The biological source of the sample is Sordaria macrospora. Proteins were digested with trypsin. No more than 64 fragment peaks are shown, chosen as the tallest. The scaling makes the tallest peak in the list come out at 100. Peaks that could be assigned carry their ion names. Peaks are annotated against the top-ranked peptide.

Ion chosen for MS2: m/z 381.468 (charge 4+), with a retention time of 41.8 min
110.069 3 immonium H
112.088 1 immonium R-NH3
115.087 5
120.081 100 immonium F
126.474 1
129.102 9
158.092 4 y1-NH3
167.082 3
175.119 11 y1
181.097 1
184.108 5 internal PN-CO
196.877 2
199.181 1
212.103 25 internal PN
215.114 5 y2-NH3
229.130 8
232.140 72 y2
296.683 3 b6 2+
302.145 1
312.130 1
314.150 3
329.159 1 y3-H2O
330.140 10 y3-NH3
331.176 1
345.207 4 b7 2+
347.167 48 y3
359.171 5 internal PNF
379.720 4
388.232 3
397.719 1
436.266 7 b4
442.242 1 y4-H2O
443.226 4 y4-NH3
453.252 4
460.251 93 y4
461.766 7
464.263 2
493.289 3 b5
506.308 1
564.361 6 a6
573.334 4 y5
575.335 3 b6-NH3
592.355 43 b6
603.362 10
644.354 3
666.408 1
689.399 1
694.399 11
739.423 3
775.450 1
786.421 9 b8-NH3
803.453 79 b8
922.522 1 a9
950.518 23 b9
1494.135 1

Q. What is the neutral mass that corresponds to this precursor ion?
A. With 1.00728 as the proton mass, (m/z − 1.00728) × 4 = 1521.843 Da.

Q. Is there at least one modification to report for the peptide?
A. The answer is yes: deamidation on N12.

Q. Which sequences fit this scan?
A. KGIHGVPNFIIN(+0.98)GR (high)